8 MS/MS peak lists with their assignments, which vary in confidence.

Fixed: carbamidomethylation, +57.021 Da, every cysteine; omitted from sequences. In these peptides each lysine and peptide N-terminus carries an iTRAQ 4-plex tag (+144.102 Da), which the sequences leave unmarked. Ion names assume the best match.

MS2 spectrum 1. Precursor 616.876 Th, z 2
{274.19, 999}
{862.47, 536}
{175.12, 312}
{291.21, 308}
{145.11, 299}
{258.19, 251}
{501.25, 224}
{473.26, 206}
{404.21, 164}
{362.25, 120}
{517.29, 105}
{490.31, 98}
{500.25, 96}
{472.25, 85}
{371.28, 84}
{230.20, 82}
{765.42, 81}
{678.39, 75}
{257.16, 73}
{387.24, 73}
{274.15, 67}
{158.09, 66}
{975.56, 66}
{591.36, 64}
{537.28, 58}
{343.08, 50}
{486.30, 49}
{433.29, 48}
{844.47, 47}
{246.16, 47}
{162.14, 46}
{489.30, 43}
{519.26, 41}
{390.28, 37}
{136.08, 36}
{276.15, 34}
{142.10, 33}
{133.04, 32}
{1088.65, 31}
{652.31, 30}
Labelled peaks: y1+ +K (291.21), y2+ +A (362.25), y3+ +A (433.29), y4+ +G (490.31), y5+ +T (591.36), y6+ +S (678.39), y7+ +S (765.42), y8+ +P (862.47), y9+ +I (975.56), b1+ +I (258.19), b2+ +I (371.28), y1-NH3+ (274.19), y8-H2O+ (844.47), a1+ (230.20), cleaved tag (145.11)
Candidate sequences:
#1 IIPSSTGAAK	near certain, 99%

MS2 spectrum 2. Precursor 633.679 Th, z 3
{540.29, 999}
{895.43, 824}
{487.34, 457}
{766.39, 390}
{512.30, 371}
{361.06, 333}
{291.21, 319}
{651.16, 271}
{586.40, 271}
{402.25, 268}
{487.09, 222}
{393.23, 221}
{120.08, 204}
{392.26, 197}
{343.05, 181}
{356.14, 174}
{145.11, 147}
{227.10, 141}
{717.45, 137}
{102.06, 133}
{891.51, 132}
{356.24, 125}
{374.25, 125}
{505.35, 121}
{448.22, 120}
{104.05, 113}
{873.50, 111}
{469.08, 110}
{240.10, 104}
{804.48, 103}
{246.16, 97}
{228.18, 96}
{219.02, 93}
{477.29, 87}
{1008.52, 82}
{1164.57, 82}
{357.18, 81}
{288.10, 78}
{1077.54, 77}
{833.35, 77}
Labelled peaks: y1+ +K (291.21), y2+ +T(-h2o) (374.25), y3+ +L (487.34), y4+ +V (586.40), y5+ +M (717.45), y6+ +S (804.48), y7+ +S (891.51), b1+ +T (246.16), b2+ +F (393.23), b3+ +F (540.29), b5+ +PE (766.39), b6+ +E (895.43), b7+ +I (1008.52), y2-H2O+ (356.24), y7-H2O+ (873.50), b8-H2O+ (1077.54), b9-H2O+ (1164.57), a3+ (512.30), PE internal (227.10), PEE internal (356.14), imm E (102.06), imm M (104.05), imm F (120.08), cleaved tag (145.11)
Candidate sequences:
#1 TFFPEEISSMVLT(-h2o)K	very likely, 85%
#2 something unlisted	long shot, 15%

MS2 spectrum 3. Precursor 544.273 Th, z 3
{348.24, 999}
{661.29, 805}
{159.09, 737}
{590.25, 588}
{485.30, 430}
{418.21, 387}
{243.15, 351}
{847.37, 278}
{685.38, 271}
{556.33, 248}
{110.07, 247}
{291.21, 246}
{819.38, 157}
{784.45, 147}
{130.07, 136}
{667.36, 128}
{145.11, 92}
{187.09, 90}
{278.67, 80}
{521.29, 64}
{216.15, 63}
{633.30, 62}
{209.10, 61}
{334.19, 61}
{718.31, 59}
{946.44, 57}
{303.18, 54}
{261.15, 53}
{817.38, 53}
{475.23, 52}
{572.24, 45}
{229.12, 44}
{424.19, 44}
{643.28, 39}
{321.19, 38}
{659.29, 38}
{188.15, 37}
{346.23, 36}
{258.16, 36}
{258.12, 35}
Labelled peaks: y1+ +K (291.21), y2+ +G (348.24), y3+ +H (485.30), y3++ (243.15), y4+ +A (556.33), y4++ (278.67), y5+ +E (685.38), y6+ +V (784.45), b1+ +A (216.15), b2+ +S (303.18), b3+ +N(deam) (418.21), b4+ +G (475.23), b5+ +D (590.25), b6+ +A (661.29), b7+ +W (847.37), b8+ +V (946.44), y5-H2O+ (667.36), y5-H2O++ (334.19), b5-H2O+ (572.24), b6-H2O+ (643.28), a1+ (188.15), a6+ (633.30), a7+ (819.38), AH internal (209.10), VE internal (229.12), AW internal (258.12), imm H (110.07), imm W (159.09), cleaved tag (145.11)
Candidate sequences:
#1 ASN(deam)GDAWVEAHGK	near certain, 99%

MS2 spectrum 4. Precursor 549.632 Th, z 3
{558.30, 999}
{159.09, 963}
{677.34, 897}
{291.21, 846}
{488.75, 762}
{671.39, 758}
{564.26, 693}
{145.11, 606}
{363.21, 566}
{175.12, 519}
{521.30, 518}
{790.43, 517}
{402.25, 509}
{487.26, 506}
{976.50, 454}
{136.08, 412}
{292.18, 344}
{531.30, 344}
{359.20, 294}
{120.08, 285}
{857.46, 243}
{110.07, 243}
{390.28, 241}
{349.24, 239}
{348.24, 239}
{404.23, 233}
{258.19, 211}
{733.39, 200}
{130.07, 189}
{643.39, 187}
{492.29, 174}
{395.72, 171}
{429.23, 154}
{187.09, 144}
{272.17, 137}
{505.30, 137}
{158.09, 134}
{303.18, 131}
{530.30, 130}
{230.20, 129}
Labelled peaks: y1+ +R (175.12), y3+ +GA (303.18), y4+ +T (404.23), y5+ +C (564.26), y6+ +L (677.34), y7+ +L (790.43), y8+ +W (976.50), y8++ (488.75), b2+ +VN(deam) (359.20), b3+ +Q (487.26), b4+ +A (558.30), b5+ +I (671.39), b6+ +W (857.46), y1-NH3+ (158.09), a4+ (530.30), a5+ (643.39), imm W (159.09), cleaved tag (145.11)
Candidate sequences:
#1 VN(deam)QAIWLLCTGAR	near certain, 98%

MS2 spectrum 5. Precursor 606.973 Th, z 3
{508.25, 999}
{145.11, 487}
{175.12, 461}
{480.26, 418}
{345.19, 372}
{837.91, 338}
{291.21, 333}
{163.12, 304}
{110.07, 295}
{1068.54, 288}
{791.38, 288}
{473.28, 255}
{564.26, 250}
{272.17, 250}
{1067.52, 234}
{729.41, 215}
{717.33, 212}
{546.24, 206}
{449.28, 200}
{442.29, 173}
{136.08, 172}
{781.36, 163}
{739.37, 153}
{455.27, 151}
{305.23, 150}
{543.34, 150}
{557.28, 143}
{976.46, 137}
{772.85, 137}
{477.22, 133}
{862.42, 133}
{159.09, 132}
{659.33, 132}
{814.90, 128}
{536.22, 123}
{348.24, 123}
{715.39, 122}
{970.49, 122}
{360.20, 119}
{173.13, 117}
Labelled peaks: y1+ +R (175.12), y12++ (717.33), y13++ +Q (781.36), b3+ +LQS (473.28), y4-NH3+ (557.28), y13-NH3++ (772.85), b3-H2O+ (455.27), cleaved tag (145.11)
Candidate sequences:
#1 LQSIGT(fo)ENTEENRR	long shot, 20%
#2 LQSIGTENT(fo)EENRR	long shot, 20%
#3 something unlisted	toss-up, 60%
These differ only in where the modification sits.

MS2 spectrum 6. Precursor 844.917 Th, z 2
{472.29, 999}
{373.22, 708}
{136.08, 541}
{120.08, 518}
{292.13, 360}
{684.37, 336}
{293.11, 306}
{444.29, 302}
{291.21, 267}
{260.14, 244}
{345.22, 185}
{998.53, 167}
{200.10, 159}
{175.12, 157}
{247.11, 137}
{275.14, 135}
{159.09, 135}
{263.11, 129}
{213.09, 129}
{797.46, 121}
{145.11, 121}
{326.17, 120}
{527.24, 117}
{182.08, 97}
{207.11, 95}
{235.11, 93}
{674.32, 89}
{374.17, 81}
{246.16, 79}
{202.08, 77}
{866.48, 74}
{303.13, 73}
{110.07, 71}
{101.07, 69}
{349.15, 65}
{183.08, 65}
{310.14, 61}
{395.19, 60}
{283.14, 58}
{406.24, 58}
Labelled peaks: y1+ +Y (182.08), y2+ +Q (310.14), b1+ +D (260.14), b2+ +L (373.22), b3+ +V (472.29), b5+ +PD (684.37), b6+ +L (797.46), b8+ +SN (998.53), y2-H2O+ (292.13), y2-NH3+ (293.11), b7-H2O+ (866.48), a2+ (345.22), a3+ (444.29), AQ internal (200.10), SN internal (202.08), YA-CO internal (207.11), PD internal (213.09), YA internal (235.11), PDL internal (326.17), SNF internal (349.15), PDLSN internal (527.24), PDLSNF internal (674.32), imm Q (101.07), imm F (120.08), imm Y (136.08), cleaved tag (145.11)
Candidate sequences:
#1 DLVPDLSNFYAQY	near certain, 99%

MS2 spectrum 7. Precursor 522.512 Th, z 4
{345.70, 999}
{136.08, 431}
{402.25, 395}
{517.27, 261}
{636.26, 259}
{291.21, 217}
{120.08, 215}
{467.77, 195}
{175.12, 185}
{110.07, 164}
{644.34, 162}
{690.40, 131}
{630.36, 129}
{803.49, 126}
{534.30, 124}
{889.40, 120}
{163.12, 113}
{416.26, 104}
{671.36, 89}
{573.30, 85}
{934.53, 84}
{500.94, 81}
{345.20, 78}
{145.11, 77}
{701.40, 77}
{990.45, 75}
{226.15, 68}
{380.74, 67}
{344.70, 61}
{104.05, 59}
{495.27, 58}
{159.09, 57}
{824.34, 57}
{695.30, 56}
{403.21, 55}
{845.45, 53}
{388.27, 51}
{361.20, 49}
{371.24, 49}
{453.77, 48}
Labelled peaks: y1+ +R (175.12), y2+ +W (361.20), y4+ +DC (636.26), y7+ +GT(-h2o)L (889.40), y8+ +T (990.45), b4+ (690.40), b4++ (345.70), b5+ +I (803.49), b5++ (402.25), b6+ +M (934.53), b6++ (467.77), imm M (104.05), imm Y (136.08), imm W (159.09), cleaved tag (145.11)
Candidate sequences:
#1 KGTDIMYTGT(-h2o)LDCWR	likely, 70%
#2 KGTDIMYT(-h2o)GTLDCWR	long shot, 15%
#3 something unlisted	long shot, 15%
These differ only in where the modification sits.

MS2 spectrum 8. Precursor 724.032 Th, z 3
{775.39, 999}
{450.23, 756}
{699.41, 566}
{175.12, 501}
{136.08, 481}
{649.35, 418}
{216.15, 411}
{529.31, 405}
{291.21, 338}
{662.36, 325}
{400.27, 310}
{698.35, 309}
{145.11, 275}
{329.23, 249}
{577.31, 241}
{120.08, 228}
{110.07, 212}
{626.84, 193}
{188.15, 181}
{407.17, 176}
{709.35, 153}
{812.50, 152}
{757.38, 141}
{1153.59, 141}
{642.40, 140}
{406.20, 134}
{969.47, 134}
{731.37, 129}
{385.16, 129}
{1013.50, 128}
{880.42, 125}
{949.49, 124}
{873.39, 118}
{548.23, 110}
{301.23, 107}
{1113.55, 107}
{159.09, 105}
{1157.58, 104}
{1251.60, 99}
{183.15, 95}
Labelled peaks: no ion series assigned
Candidate sequences: unknown

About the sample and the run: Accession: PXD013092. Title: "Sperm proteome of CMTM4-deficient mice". Organism of origin: Mus musculus. Sample conditions: material: sperm; itraq mix: Cmtm4 knockout and wild type. enzyme=trypsin. Spectrometer: Q Exactive.